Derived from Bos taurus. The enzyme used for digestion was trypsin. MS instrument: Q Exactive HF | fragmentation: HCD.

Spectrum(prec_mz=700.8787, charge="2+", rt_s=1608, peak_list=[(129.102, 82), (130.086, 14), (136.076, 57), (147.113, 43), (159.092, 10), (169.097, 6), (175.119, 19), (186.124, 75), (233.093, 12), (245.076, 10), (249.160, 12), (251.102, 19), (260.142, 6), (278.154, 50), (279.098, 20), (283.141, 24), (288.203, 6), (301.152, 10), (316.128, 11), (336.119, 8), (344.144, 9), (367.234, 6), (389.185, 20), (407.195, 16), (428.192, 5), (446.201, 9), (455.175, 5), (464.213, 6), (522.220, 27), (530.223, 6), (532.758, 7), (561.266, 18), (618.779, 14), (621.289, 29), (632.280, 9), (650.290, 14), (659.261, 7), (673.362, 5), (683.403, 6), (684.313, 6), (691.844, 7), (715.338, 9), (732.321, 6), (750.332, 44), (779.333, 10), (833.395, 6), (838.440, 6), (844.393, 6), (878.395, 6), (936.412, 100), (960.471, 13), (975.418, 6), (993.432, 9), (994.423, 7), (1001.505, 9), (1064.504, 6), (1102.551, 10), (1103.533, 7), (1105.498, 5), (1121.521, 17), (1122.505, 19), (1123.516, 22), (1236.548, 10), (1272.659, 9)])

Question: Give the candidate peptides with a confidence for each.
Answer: KGITYNYVISSR, 99%

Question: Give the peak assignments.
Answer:
ion	m/z
immonium Y	136.08
b2-NH3	169.10
y1	175.12
b2	186.12
y7	838.44
y8	1001.51
y9	1102.55
y11	1272.66

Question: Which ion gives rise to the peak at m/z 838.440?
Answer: What appears at m/z 838.440 is y7, namely the last 7 residues (NYVISSR), charge 1+.

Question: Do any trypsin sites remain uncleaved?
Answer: Total missed: 1 (after K1).

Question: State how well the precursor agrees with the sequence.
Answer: The error is -2.2 ppm, given a calculated m/z of 700.8803.